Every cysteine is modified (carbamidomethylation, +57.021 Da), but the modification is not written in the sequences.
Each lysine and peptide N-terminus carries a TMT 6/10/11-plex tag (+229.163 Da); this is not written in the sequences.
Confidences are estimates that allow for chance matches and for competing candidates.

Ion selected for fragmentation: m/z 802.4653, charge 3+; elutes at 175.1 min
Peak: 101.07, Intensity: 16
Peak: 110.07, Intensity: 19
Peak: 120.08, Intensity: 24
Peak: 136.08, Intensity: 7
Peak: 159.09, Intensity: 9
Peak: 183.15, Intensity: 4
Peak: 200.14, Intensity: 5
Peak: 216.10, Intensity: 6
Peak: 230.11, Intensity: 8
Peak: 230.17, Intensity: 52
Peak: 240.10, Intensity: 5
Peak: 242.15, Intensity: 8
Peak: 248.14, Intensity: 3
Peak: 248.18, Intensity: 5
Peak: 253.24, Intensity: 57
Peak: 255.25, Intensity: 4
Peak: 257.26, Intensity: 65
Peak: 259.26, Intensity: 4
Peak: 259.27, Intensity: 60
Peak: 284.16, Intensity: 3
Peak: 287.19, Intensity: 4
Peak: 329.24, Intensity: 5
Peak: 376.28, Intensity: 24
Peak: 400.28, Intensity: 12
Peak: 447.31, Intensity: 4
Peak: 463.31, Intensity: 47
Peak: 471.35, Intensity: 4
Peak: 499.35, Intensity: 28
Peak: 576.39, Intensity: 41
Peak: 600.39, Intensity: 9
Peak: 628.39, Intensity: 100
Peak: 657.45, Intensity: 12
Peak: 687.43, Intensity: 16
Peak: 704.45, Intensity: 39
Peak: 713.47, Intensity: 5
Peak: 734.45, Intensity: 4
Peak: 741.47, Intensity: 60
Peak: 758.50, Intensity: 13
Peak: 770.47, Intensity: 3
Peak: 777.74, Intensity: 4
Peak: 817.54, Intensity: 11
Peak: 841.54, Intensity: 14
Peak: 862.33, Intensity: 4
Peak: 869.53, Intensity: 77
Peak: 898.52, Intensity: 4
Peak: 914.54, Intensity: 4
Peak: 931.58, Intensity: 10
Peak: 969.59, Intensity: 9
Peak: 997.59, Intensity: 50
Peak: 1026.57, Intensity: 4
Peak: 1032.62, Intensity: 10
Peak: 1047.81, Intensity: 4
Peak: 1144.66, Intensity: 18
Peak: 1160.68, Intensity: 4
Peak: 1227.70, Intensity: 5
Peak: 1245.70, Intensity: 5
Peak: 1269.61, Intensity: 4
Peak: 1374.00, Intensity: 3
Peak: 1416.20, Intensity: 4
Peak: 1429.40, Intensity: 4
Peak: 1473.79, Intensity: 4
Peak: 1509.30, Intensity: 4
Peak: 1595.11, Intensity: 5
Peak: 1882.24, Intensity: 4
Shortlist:
* GIVELQQFTQTNIQISK [99%]
Mods: only the fixed ones
Molecular formula: C102[13C]8H183N25[15N]2O32
Mass error: +0.4 ppm
Cleavages seen: 16 of 16
Residues whose order the peaks leave open: none
Peak assignments: 101.07 (imm Q) | 120.08 (imm F) | 216.10 (int TN) | 230.11 (int TQ) | 230.17 (cleaved tag) | 242.15 (int LQ) | 287.19 (b1+) | 376.28 (y1+) | 400.28 (b2+) | 463.31 (y2+) | 471.35 (a3+) | 499.35 (b3+) | 576.39 (y3+) | 600.39 (a4+) | 628.39 (b4+) | 687.43 (y4-NH3+) | 704.45 (y4+) | 713.47 (a5+) | 741.47 (b5+) | 817.54 (y5+) | 841.54 (a6+) | 869.53 (b6+) | 931.58 (y6+) | 969.59 (a7+) | 997.59 (b7+) | 1032.62 (y7+) | 1144.66 (b8+) | 1160.68 (y8+) | 1227.70 (b9-H2O+) | 1245.70 (b9+)

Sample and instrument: Sample species: Mytilus galloprovincialis. The sample: run type: fraction series; material: gills; mixed conditions: control, solvent control (acetone) and TDCPP 10 µg/L at 7 and 28 days; extract: high pH reversed-phase peptide fraction; fraction: fraction 7. Digestion enzyme: trypsin. Measured on LTQ Orbitrap Elite.